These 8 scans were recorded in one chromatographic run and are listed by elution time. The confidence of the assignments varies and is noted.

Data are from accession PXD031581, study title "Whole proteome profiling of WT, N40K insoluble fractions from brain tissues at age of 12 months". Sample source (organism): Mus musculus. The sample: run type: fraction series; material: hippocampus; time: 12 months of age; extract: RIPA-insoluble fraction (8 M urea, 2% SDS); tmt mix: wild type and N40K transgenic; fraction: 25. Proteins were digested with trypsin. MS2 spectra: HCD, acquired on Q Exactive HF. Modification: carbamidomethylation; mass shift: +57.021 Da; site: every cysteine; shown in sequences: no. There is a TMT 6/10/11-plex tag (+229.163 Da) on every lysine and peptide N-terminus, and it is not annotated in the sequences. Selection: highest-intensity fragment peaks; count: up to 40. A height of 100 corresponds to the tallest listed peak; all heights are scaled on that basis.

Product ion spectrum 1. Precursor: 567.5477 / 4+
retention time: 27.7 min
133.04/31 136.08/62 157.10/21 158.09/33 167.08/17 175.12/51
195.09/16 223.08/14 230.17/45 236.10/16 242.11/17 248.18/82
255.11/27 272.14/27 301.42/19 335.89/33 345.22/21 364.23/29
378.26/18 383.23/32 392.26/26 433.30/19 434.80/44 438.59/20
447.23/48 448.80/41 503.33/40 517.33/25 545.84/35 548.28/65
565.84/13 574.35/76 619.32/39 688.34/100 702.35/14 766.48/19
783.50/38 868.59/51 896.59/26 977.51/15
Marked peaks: nothing assigned
Call: no peptide assigned

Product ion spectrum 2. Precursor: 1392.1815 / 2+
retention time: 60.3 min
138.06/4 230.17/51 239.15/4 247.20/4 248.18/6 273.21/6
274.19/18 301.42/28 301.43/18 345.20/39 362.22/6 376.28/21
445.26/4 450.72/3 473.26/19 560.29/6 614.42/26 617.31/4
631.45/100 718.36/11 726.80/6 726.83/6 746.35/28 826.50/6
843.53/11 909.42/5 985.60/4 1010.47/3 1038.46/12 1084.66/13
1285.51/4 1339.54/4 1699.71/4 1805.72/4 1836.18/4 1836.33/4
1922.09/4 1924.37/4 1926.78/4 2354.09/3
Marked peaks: 376.28 [y1+], 631.45 [y3+], 843.53 [y5+], 985.60 [y7+], 1084.66 [y8+], 345.20 [b1+], 473.26 [b2+], 560.29 [b3+], 617.31 [b4+], 746.35 [b5+], 909.42 [b6+], 1038.46 [b7+], 1285.51 [b9+], 1699.71 [b13+], 614.42 [y3-NH3+], 826.50 [y5-NH3+], 1339.54 [b10-NH3+], 445.26 [a2+], 718.36 [a5+], 1010.47 [a7+], 230.17 [intact tag]
Call: DQSGEYECSALN[+0.9840]DVAAPDVRK - fairly high
Matched intensity: 73%

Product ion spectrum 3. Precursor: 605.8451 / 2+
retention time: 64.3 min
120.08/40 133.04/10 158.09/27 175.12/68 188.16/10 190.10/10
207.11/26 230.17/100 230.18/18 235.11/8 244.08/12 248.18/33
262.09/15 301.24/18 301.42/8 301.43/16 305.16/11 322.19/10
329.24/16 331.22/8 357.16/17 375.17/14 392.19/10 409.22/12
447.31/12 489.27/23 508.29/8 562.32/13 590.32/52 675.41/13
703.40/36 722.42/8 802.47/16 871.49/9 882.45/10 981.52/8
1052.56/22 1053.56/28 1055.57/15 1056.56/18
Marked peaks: 175.12 [y1+], 322.19 [y2+], 409.22 [y3+], 508.29 [y4+], 722.42 [y6+], 882.45 [y7+], 329.24 [b1+], 489.27 [b2+], 590.32 [b3+], 703.40 [b4+], 802.47 [b5+], 158.09 [y1-NH3+], 305.16 [y2-NH3+], 392.19 [y3-NH3+], 871.49 [b6-H2O+], 301.24 [a1+], 562.32 [a3+], 675.41 [a4+], 207.11 [internal SF-CO], 235.11 [internal SF], 244.08 [internal CT-H2O], 262.09 [internal CT], 357.16 [internal CTI-H2O], 375.17 [internal CTI], 120.08 [imm F], 133.04 [imm C(cam)], 230.17 [intact tag]
Call: VCTIVSFR - high
Matched intensity: 75% | Termini: one end was not made by the enzyme

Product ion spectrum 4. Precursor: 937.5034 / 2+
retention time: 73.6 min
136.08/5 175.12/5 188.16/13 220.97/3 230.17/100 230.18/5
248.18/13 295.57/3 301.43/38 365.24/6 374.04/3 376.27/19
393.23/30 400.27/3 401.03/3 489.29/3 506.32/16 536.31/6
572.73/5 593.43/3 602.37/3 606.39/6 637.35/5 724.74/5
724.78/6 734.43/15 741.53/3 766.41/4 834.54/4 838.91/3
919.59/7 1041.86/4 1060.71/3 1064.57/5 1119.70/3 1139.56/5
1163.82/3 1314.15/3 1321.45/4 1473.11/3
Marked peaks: 376.27 [y1+], 536.31 [y2+], 637.35 [y3+], 1139.56 [y7+], 393.23 [b1+], 506.32 [b2+], 734.43 [b4+], 365.24 [a1+], 136.08 [imm Y], 230.17 [intact tag]
Call: YIVEWSTQTCK selected as M+1 - high
Matched intensity: 55%

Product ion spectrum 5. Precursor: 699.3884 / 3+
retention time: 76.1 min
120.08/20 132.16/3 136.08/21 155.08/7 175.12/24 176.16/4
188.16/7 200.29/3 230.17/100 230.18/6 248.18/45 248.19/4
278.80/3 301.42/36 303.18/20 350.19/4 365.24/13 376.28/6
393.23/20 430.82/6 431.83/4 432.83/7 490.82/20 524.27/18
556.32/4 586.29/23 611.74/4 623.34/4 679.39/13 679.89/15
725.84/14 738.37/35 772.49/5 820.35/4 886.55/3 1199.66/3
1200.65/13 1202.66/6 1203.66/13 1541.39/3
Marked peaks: 175.12 [y1+], 303.18 [y2+], 586.29 [y5+], 679.39 [y10++], 393.23 [b1+], 524.27 [b2+], 623.34 [b3+], 738.37 [b4+], 365.24 [a1+], 772.49 [internal PGFLK], 120.08 [imm F], 136.08 [imm Y], 230.17 [intact tag], 679.89 [y10++ isotope]
Call: YMVDPGFLKPGEQR selected as M+1 - high
Matched intensity: 59%

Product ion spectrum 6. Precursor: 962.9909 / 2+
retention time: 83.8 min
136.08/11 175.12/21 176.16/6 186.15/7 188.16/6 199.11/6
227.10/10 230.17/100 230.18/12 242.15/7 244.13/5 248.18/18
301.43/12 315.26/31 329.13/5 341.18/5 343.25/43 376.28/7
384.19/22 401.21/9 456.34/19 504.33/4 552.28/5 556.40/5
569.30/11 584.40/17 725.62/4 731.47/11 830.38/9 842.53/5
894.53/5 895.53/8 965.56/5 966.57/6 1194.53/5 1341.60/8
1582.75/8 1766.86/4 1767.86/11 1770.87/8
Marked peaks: nothing assigned
Call: unidentified

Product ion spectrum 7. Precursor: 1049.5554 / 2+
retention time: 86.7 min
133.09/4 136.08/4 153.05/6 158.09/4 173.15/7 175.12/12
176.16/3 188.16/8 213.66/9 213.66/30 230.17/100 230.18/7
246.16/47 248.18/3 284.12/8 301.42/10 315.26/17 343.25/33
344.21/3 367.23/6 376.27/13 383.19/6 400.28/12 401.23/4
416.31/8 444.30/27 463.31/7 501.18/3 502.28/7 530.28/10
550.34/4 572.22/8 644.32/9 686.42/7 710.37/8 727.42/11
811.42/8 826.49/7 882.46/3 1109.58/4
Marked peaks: 175.12 [y1+], 246.16 [y2+], 686.42 [y6+], 344.21 [b1+], 401.23 [b2+], 530.28 [b3+], 644.32 [b4+], 158.09 [y1-NH3+], 502.28 [a3+], 230.17 [intact tag]
Call: NGENPGQEGLADLVLDAR selected as M+1 - medium

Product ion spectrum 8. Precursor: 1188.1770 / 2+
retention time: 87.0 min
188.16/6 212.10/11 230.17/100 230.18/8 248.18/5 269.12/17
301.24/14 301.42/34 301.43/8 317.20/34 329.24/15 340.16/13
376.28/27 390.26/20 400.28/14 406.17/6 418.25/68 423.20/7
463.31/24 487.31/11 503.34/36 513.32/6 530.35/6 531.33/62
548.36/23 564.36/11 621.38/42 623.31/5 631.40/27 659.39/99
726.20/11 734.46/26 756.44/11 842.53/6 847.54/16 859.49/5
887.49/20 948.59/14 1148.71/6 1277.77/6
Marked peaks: 376.28 [y1+], 463.31 [y2+], 564.36 [y3+], 621.38 [y4+], 734.46 [y5+], 847.54 [y6+], 948.59 [y7+], 1148.71 [y9+], 317.20 [b1+], 418.25 [b2+], 531.33 [b3+], 659.39 [b4+], 756.44 [b5+], 887.49 [b6+], 513.32 [b3-H2O+], 390.26 [a2+], 503.34 [a3+], 631.40 [a4+], 859.49 [a6+], 212.10 [internal PN], 269.12 [internal PNG], 340.16 [internal PNGA], 230.17 [intact tag]
Call: STLQPMPNGATVTLLGTSK selected as M+1 - fairly high
Matched intensity: 79%